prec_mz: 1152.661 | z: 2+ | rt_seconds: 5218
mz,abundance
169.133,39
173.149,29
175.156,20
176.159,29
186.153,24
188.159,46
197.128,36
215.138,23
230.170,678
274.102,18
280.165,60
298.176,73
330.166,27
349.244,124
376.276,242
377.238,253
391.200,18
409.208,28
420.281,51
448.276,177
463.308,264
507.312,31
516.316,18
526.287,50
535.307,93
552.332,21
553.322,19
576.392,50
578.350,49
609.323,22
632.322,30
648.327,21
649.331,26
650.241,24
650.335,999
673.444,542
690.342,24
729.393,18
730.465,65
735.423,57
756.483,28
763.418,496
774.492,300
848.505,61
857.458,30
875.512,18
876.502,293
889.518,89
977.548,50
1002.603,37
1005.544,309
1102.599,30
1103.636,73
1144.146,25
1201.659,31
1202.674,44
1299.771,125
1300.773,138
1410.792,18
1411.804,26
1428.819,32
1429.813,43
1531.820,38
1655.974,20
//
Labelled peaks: y1 at 376.276, y2 at 463.308, y3 at 576.392, y4 at 673.444, y5 at 774.492, y6 at 889.518, y7 at 1002.603, y8^2 at 552.332, y10 at 1299.771, y11 at 1428.819, b1 at 377.238, b2 at 448.276, b3 at 535.307, b4 at 650.335, b5 at 763.418, b6 at 876.502, b7 at 1005.544, b8 at 1102.599, b9 at 1201.659, y5-H2O at 756.483, y11-H2O at 1410.792, b4-H2O at 632.322, a1 at 349.244, a2 at 420.281, a3 at 507.312, a5 at 735.423, a6 at 848.505, a7 at 977.548, p-NH3^2 at 1144.146, int(PV-CO) at 169.133, int(PV) at 197.128, int(TL) at 215.138, int(ASD) at 274.102, int(PVT-H2O) at 280.165, int(PVT) at 298.176, int(TLD) at 330.166, int(PVTLD) at 526.287, intact tag at 230.170, y10+i at 1300.773, y11-H2O+i at 1411.804, y11+i at 1429.813
Possible identities: {"[+229.1629]-FASDLIEPVTLDTPLSK[+229.1629]": "confident"}
Matched intensity: 90% | Species: Mus musculus | Order taken from the database: none

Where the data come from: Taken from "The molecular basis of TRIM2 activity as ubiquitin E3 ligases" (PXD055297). Species listed for the study: Homo sapiens and Mus musculus. Sample details: method: TMT isobaric labelling, high pH reversed-phase fractionation, nanoLC-MS/MS DDA; fraction: fraction 3. Proteins were proteolysed with trypsin. Fragment ions were generated by HCD.